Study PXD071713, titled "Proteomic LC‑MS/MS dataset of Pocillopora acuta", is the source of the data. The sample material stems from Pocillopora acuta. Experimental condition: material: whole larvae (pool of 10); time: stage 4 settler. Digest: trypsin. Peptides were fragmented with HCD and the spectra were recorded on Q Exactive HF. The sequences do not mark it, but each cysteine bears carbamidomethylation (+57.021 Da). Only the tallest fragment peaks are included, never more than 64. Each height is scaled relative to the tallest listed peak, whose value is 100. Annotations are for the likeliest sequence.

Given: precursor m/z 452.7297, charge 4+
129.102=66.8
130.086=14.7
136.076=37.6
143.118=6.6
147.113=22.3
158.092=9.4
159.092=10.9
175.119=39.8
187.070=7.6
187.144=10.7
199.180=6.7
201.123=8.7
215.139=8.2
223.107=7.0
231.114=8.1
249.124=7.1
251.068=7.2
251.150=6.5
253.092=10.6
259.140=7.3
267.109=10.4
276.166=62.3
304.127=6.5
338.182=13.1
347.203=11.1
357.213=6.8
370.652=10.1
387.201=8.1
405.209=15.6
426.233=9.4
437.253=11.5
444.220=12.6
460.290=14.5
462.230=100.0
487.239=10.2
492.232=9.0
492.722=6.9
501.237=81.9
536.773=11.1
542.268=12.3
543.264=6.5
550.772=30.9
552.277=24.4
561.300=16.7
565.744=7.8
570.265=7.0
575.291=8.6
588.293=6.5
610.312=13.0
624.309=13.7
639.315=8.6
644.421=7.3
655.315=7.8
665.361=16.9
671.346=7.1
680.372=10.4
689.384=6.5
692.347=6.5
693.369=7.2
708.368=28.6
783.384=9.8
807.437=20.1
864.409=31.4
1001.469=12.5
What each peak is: 158.09 = y1-NH3, 175.12 = y1, 187.07 = GE internal, 223.11 = y4-NH3²⁺, 259.14 = y2-NH3, 267.11 = EH internal, 276.17 = y2, 357.21 = b3, 387.20 = y3-H2O, 405.21 = y3, 426.23 = b4-H2O, 444.22 = y4-H2O, 462.23 = y4, 492.23 = b9-H2O²⁺, 492.72 = b9-NH3²⁺, 501.24 = b9²⁺, 550.77 = b10²⁺, 561.30 = y5, 588.29 = b6, 624.31 = b11²⁺, 639.32 = y11²⁺, 708.37 = y6, 807.44 = y7, 864.41 = b8, 1001.47 = b9
Matches: {"KLDSSGFEHVFVGETR": "99%"}
Mods: none
Chemical formula: C80H122N22O26
Error: -0.2 ppm
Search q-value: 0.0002
Source protein: Uridylate-specific endoribonuclease (PMEA_00004045, A0AAU9WE99)
Position in protein: 145-160
Stretches of unproven order: K1-D3, F7-E8